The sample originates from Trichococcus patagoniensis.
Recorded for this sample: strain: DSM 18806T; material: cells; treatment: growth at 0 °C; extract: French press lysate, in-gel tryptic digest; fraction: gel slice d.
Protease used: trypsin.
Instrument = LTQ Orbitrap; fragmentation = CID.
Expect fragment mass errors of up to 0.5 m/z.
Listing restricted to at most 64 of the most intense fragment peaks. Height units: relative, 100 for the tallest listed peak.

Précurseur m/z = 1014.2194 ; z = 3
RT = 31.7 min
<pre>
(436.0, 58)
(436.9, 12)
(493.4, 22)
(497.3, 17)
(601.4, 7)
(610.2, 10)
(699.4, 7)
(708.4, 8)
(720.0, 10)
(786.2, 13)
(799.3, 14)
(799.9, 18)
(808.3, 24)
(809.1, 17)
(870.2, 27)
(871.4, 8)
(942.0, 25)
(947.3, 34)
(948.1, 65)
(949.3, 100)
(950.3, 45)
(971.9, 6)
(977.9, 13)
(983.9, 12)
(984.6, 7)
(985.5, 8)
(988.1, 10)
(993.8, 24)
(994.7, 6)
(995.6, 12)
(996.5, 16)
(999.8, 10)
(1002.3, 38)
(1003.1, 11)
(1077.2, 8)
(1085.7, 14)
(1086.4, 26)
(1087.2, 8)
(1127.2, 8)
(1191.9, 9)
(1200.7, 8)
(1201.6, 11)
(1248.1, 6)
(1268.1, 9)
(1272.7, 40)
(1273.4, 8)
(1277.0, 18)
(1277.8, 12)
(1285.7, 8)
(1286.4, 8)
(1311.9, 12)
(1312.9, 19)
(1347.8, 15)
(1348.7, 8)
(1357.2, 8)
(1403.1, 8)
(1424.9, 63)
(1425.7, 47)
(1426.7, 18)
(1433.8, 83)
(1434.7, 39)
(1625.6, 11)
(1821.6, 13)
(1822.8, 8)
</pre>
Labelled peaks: y4 497.3, y7 870.2, y7(2+) 436.0, y8 985.5, y8(2+) 493.4, y10(2+) 610.2, y12(2+) 708.4, y14(2+) 808.3, y21(2+) 1200.7, y23(2+) 1285.7, b24(2+) 1272.7, b27(2+) 1433.8, y10-H2O 1201.6, y20-H2O(2+) 1127.2, y22-H2O(2+) 1248.1, y25-H2O(2+) 1347.8, b21-H2O(2+) 1077.2, b27-H2O(2+) 1424.9, b21(2+) or y19(2+) 1086.4, y7 M+1 871.4
Candidate: SLQAAGLEVTAIRDVTPVPHN[+0.9840]GC[+57.0215]RPPKR (confidence 80%)